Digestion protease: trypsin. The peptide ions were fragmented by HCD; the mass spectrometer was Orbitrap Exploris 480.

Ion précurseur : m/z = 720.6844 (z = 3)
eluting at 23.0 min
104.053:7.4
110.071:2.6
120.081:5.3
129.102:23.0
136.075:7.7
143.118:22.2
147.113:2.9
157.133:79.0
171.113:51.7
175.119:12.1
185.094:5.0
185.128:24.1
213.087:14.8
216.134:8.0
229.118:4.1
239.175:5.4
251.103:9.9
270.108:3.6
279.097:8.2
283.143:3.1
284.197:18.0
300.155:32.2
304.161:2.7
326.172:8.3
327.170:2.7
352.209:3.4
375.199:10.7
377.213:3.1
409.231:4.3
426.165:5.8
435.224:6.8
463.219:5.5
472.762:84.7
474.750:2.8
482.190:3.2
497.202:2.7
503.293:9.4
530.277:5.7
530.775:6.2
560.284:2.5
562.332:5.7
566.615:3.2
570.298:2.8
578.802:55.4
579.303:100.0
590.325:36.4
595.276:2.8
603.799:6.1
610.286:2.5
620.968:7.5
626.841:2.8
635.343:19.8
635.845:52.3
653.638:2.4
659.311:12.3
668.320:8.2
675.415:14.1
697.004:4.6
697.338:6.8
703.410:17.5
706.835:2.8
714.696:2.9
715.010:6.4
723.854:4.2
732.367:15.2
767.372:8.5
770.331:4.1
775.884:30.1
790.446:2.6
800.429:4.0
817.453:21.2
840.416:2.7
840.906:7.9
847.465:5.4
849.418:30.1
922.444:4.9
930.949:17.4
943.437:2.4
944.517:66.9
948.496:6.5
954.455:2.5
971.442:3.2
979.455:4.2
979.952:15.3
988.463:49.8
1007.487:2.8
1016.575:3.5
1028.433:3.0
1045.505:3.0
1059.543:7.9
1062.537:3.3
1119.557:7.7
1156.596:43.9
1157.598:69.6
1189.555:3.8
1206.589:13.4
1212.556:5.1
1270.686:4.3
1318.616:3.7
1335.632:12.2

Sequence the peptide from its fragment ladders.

With m/z 720.6844 and charge 3+, the precursor has a neutral mass of 2159.031 Da.

y series, C-terminal residue first, counted from water plus a proton (19.018):
y1 175.119: +156.101 = R
y2 304.161: +129.042 = E
y3 375.199: +71.038 = A
y4 503.293: +128.094 = K
y5 590.325: +87.032 = S
y6 703.410: +113.085 = L/I
y7 817.453: +114.043 = N
y8 948.496: +131.043 = M
y9 1062.537: +114.041 = N
y10 1119.557: +57.020 = G
y11 1206.589: +87.032 = S
y12 1335.632: +129.043 = E
The whole peptide (MH+) lies 824.41 above the last y ion, matching a stretch of undetermined residues

The b-ion series, read from the N-terminus, with a start of 1.007 (one proton):
b2 185.128: +184.121 = a gap (could be A + L/I, in either order)
b3 300.155: +115.027 = D
b4 463.219: +163.064 = Y
b5 610.286: +147.067 = F
b(n) 954.455: +344.169 = a stretch of undetermined residues
b(n) 1212.556: +258.101 = maybe E + E

Across the two ladders, b 610.286 to the complement of y 1335.632: 215.13 = a gap (could be K + S, in either order)

What the steps support is [184.121 Da]DYF[215.13 Da]ESGNMNLSKAER; they leave the rest open. Read L as L or I.

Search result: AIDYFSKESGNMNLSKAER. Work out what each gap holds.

The gap of 184.121 is AI, calculated 184.121.
The gap of 215.13 is SK, calculated 215.127.
The whole peptide comes to 2159.032 Da, against 2159.031 measured.

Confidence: 99%
Explained peaks: immonium M 104.05; immonium F 120.08; immonium Y 136.08; a2+ 157.13; y1+ 175.12; b2+ 185.13; internal SK 216.13; internal ID 229.12; internal DY-CO 251.10; internal DY 279.10; b3+ 300.16; y2+ 304.16; y6++ 352.21; y3+ 375.20; y7++ 409.23; internal DYF 426.17; a4+ 435.22; b4+ 463.22; y8++ 474.75; y4+ 503.29; y10++ 560.28; y5+ 590.33; y11++ 603.80; b5+ 610.29; y16+++ 620.97; y12-H2O++ 659.31; y12++ 668.32; y18+++ 697.00; y18+++ M+1 697.34; y6+ 703.41; precursor-NH3+++ 715.01; y13-NH3++ 723.85; y13++ 732.37; y14-NH3++ 767.37; y14++ 775.88; y7-NH3+ 800.43; y7+ 817.45; y15-H2O++ 840.42; y15-NH3++ 840.91; y15++ 849.42; y16-NH3++ 922.44; y16++ 930.95; y8+ 948.50; b8+ 954.46; y17-H2O++ 979.46; y17-NH3++ 979.95; y17++ 988.46; y9-NH3+ 1045.51; y9+ 1062.54; y10+ 1119.56; y11-NH3+ 1189.56; y11+ 1206.59; b11+ 1212.56; y12-NH3+ 1318.62; y12+ 1335.63
Probable second peptide in the scan: AVLPDPGDLGKTTR [z=2] - b2+ 171.11; b3+ 284.20; y3+ 377.21; y5+ 562.33; y6+ 675.42; y7+ 790.45; y8+ 847.47; y9+ 944.52; y10+ 1059.54; y11+ 1156.60